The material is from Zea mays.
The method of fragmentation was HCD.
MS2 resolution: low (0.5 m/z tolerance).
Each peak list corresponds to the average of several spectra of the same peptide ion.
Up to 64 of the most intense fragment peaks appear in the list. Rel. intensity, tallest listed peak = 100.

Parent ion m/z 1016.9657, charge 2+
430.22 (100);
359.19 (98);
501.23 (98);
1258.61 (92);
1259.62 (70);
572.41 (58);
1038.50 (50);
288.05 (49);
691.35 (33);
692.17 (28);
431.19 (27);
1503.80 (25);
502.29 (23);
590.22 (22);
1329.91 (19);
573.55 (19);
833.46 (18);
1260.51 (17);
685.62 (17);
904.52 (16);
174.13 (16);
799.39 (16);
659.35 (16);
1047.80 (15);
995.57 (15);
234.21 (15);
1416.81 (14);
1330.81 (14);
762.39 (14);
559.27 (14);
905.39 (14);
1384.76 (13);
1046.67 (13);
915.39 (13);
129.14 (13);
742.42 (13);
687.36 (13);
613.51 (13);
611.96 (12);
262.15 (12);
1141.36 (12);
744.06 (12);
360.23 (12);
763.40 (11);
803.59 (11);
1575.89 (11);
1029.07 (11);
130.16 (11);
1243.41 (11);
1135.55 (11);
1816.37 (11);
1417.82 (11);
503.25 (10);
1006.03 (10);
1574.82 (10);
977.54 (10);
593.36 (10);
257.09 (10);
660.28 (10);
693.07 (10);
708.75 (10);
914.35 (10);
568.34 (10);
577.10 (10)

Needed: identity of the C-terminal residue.
Lysine, i.e. K.

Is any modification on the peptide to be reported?
No, none to report.

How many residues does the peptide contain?
Length: 23 residues.

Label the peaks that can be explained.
{"y6": 590.22, "y7 +T": 691.35, "y8 +A": 762.39, "y9 +A": 833.46, "y10 +A": 904.52, "y12 +AA": 1046.67, "y14 +PD": 1258.61, "y16 +SA": 1416.81, "y17 +S": 1503.80, "y18 +A": 1574.82, "y1-H2O": 129.14, "b8-NH3": 687.36, "y13-H2O^2 or y6-H2O": 572.41, "y14 iso1": 1259.62, "y16 iso1": 1417.82, "y18 iso1": 1575.89}

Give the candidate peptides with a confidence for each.
MNAAAASSAPDAAAAATGEEGAK, probability 0.99

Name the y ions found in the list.
y6, y7, y8, y9, y10, y12, y14, y16, y17 and y18.

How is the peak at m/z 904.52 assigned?
For m/z 904.52, the assignment is y10: the last 10 residues (AAATGEEGAK), charge 1+.